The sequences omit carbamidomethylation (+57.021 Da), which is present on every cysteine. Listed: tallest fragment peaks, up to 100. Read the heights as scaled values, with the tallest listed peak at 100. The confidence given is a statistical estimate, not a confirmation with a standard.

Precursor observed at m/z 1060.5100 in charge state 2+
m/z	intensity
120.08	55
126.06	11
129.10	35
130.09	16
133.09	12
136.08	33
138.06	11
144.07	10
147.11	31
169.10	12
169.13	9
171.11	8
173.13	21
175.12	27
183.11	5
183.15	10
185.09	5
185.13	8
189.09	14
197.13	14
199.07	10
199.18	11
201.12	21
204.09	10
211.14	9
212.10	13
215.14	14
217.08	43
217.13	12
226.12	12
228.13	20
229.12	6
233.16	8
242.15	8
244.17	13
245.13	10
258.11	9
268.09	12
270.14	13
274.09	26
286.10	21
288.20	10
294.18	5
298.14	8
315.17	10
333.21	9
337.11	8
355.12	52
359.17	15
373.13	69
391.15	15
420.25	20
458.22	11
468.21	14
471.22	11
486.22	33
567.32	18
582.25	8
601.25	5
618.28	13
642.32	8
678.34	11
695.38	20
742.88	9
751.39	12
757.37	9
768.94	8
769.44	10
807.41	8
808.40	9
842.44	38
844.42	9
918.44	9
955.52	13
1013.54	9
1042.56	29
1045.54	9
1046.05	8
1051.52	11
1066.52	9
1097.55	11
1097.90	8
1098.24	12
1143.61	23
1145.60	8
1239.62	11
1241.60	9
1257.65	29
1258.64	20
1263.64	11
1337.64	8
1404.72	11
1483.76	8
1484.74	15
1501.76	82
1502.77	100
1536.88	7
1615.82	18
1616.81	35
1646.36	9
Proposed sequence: DTSSINPFNTSLFQFSSVK picked at isotope +1 (weak, 60%); else DTSSIN(+0.98)PFNTSLFQFSSVK (very weak, 30%)
The extra dalton could be deamidation or an isotope peak.
From protein: DNA excision repair protein ERCC-6-like (ERCC6L, Q2NKX8)
Location: 1039-1057
Species: Homo sapiens
Neutral mass: 2119.005 Da (M+1 peak)
Peak labels (best match):
y1 147.11
y3 333.21
y4 420.25
y5 567.32
y6 695.38
y7 842.44
y8 955.52
y9 1042.56
y10 1143.61
y11 1257.65
y12 1404.72
y13 1501.76
y13++ 751.39
y14 1615.82
y14++ 808.40
b2 217.08
b4 391.15
b6 618.28
y1-H2O 129.10
y1-NH3 130.09
y6-NH3 678.34
y13-H2O 1483.76
y13-NH3 1484.74
y13-NH3++ 742.88
b2-H2O 199.07
b3-H2O 286.10
b4-H2O 373.13
b5-H2O 486.22
b6-NH3 601.25
a2 189.09
prec-NH3++ 1051.52
internal SI-CO 173.13
internal SI-H2O 183.11
internal SI 201.12
internal NP 212.10
internal PF-CO 217.13
internal IN 228.13
internal PF 245.13
internal SIN 315.17
internal NPF 359.17
immonium F 120.08
y13 isotope 1502.77
y14 isotope 1616.81

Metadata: The sample under study is from Homo sapiens. Conditions of this sample: run type: fraction series; strain: HEK293; material: cells; dose: 250 µg peptide; fraction: 04. Protease: trypsin. MS/MS fragmentation: HCD.